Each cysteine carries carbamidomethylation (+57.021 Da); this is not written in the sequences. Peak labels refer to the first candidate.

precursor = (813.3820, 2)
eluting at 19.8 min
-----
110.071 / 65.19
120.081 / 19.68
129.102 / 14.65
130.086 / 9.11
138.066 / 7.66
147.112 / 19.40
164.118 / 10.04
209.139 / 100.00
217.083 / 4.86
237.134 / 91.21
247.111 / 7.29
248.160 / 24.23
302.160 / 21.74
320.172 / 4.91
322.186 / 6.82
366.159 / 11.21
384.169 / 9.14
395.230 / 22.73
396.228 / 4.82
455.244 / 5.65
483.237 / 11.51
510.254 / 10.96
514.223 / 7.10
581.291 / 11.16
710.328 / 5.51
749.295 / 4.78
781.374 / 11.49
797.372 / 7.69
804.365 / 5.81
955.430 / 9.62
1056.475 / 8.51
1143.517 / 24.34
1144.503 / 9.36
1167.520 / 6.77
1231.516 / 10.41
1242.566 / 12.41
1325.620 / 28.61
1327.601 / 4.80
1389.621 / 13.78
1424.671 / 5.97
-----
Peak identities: 147.11: y_1, 248.16: y_2, 395.23: y_3, 510.25: y_4, 581.29: y_5, 710.33: y_6, 797.37: y_7, 955.43: y_9, 1056.48: y_10, 1143.52: y_11, 1242.57: y_12, 1389.62: y_13, 237.13: b_2, 384.17: b_3, 483.24: b_4, 1231.52: b_12, 129.10: y_1-H2O, 130.09: y_1-NH3, 1325.62: y_13-CH4SO, 320.17: b_3-CH4SO, 366.16: b_3-H2O, 514.22: b_10-H2O++, 1167.52: b_12-CH4SO, 209.14: a_2, 455.24: a_4, 781.37: precursor-CH4SO++, 804.37: precursor-H2O++, 217.08: internal SE, 247.11: internal VM[Oxidation], 110.07: immonium H, 120.08: immonium F
Call: HVM[Oxidation]VSTGTSEADFTK - 0.99
Elemental formula: C68H108N18O26S
Mass error: +5.6 ppm
Explained intensity: 89%
Bonds covered: 12 of 14
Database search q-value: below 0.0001
Precursor neutral mass: 1624.749 Da
Order taken from the database: H1-V2, G7-T8

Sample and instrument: Digestion enzyme: trypsin. Acquisition details: instrument Q Exactive, fragmentation HCD.